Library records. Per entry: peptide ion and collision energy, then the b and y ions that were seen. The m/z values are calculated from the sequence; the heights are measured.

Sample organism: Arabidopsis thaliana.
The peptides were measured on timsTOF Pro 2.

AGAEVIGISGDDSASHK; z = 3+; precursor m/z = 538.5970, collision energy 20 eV
322.654 | 722 = y(6)++ / 329.146 | 722 = b(4) / 428.214 | 369 = b(5) / 537.247 | 960 = y(11)++
541.298 | 386 = b(6) / 593.789 | 676 = y(12)++ / 598.320 | 341 = b(7) / 643.323 | 784 = y(13)++
711.404 | 386 = b(8) / 759.327 | 466 = y(7) / 771.873 | 670 = y(16)++ / 816.348 | 364 = y(8)
903.380 | 1000 = y(9) / 1186.570 | 324 = y(12)

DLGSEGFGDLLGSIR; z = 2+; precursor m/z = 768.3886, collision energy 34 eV
229.118 | 302 = b(2) / 288.203 | 673 = y(2) / 373.172 | 528 = b(4) / 432.257 | 286 = y(4)
502.214 | 218 = b(5) / 545.341 | 415 = y(5) / 559.236 | 185 = b(6) / 658.425 | 544 = y(6)
706.304 | 294 = b(7) / 763.326 | 218 = b(8) / 773.452 | 113 = y(7) / 830.473 | 682 = y(8)
878.353 | 557 = b(9) / 977.541 | 363 = y(9) / 991.437 | 145 = b(10) / 1034.563 | 1000 = y(10)
1104.521 | 254 = b(11) / 1163.605 | 218 = y(11) / 1250.638 | 278 = y(12) / 1307.659 | 218 = y(13)

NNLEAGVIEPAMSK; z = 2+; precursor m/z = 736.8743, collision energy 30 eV
342.177 | 464 = b(3) / 436.222 | 753 = y(4) / 471.220 | 603 = b(4) / 533.275 | 416 = y(5)
542.257 | 464 = b(5) / 599.278 | 560 = b(6) / 662.318 | 699 = y(6) / 698.347 | 681 = b(7)
775.402 | 1000 = y(7) / 811.431 | 374 = b(8) / 874.470 | 325 = y(8) / 931.492 | 922 = y(9)
940.473 | 343 = b(9) / 1002.529 | 452 = y(10) / 1131.571 | 687 = y(11) / 1244.656 | 72 = y(12)

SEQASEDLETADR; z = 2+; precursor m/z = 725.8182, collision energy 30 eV
462.231 | 819 = y(4) / 591.273 | 448 = y(5) / 704.357 | 1000 = y(6) / 747.279 | 924 = b(7)
819.384 | 905 = y(7) / 860.363 | 971 = b(8) / 948.427 | 628 = y(8) / 989.406 | 86 = b(9)
1035.459 | 543 = y(9) / 1106.496 | 543 = y(10)

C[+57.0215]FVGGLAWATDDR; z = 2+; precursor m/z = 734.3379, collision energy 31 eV
290.146 | 249 = y(2) / 405.173 | 365 = y(3) / 506.221 | 288 = y(4) / 577.258 | 786 = y(5)
763.337 | 835 = y(6) / 834.374 | 1000 = y(7) / 947.458 | 151 = y(8) / 1004.480 | 126 = y(9)
1061.501 | 523 = y(10) / 1063.503 | 326 = b(10)

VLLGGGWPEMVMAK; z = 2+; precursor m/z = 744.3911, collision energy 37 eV
448.259 | 486 = y(4) / 683.388 | 917 = b(7) / 805.395 | 1000 = y(7) / 1048.495 | 679 = y(9)
1105.517 | 716 = y(10) / 1162.538 | 504 = y(11) / 1275.622 | 605 = y(12)

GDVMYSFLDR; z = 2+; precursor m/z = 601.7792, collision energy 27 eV
290.146 | 1000 = y(2) / 550.298 | 943 = y(4) / 637.330 | 786 = y(5) / 800.394 | 579 = y(6)
931.434 | 664 = y(7)

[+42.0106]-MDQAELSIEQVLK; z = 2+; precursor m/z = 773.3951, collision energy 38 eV
417.144 | 665 = b(3) / 488.181 | 1000 = b(4) / 616.366 | 181 = y(5) / 617.224 | 799 = b(5)
729.451 | 248 = y(6) / 730.308 | 537 = b(6) / 816.483 | 349 = y(7) / 929.567 | 349 = y(8)
1058.609 | 497 = y(9) / 1129.646 | 342 = y(10)